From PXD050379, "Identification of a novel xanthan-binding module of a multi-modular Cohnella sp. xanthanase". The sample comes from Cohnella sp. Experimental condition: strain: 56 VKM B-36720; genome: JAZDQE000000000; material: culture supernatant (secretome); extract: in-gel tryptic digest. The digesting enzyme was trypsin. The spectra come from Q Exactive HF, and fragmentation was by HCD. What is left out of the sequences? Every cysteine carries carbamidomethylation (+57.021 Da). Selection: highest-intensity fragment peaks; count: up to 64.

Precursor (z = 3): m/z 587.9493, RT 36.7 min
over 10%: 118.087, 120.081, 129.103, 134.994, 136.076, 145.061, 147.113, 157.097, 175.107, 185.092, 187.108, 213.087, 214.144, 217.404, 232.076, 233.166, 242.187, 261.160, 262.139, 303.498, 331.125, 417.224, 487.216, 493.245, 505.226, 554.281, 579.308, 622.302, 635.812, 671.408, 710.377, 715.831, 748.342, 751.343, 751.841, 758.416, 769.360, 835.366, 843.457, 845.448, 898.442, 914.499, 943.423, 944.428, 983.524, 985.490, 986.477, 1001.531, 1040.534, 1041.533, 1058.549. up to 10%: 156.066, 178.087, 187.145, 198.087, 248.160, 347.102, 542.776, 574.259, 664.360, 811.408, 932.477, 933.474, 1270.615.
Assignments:
mz,ion
417.224,y4
554.281,y5
710.377,y7
811.408,y8
898.442,y9
985.490,y10
493.245,y10²⁺
542.776,y11²⁺
1270.615,y13
635.812,y13²⁺
715.831,y14²⁺
751.343,y15²⁺
261.160,b2
233.166,a2
347.102,CGE internal
120.081,immonium F
751.841,y15²⁺ M+1
Peptide call: LFACGEVSSTGVHGANR (99%)
Modified residues: only the fixed ones | Formula: C73H116N24O25S | Calculated mass: 1760.8264 Da | Precursor error: -0.2 ppm | Matched intensity: 25% | Order not fixed by the main ion series: L1-F2, G5-E6, G11-V12, G14-R17